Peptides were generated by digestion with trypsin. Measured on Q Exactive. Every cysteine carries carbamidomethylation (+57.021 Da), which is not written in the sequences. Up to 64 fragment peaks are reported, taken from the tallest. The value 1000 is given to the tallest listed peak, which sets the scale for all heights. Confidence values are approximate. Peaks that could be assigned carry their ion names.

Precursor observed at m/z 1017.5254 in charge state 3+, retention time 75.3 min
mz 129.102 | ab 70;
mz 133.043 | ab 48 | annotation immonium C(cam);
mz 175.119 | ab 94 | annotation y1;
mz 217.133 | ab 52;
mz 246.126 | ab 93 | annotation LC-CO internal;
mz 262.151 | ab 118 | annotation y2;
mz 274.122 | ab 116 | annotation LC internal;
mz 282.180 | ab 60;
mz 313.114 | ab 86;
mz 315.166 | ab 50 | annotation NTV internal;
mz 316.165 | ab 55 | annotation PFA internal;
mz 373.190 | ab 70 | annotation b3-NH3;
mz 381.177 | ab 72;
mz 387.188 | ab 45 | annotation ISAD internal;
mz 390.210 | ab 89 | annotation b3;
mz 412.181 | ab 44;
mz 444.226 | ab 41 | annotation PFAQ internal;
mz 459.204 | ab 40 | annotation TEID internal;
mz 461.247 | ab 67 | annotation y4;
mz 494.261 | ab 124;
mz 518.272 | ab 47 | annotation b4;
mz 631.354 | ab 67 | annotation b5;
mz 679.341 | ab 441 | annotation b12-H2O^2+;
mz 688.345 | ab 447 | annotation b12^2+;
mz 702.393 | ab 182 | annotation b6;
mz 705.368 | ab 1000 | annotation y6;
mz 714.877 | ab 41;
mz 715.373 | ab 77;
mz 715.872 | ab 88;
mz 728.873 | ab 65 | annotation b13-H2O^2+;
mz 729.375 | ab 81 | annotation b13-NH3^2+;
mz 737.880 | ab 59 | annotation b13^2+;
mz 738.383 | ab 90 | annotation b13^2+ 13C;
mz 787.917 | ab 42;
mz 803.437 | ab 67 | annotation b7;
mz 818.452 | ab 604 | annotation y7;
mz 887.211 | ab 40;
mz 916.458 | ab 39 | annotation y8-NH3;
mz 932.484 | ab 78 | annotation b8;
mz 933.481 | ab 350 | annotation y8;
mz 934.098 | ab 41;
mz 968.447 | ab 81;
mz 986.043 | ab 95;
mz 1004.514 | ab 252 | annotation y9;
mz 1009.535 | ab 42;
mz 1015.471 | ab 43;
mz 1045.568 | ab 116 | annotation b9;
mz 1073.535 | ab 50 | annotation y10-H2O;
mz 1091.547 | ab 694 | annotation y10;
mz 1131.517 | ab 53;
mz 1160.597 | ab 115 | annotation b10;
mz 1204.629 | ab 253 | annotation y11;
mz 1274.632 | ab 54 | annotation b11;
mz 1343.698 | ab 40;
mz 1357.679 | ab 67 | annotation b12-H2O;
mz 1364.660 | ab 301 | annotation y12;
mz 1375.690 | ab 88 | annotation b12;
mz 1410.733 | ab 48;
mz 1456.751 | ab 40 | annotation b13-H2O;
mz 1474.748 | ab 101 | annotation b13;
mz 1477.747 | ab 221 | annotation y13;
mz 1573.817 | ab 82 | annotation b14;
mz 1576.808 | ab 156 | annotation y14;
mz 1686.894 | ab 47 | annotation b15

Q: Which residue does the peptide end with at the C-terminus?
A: R, arginine.

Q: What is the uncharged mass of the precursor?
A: The value is 3049.554 Da, the product of (m/z − 1.00728) and 3.

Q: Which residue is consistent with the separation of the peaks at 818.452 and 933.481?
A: The observed gap, 115.029, agrees with the residue mass of aspartate (D), 115.027.

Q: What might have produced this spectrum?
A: KFNQLATEIDNTVVLCISADLPFAQSR
Confidence in the match: 99%

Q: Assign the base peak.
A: That peak, m/z 705.368, is y6: the last 6 residues (PFAQSR), charge 1+.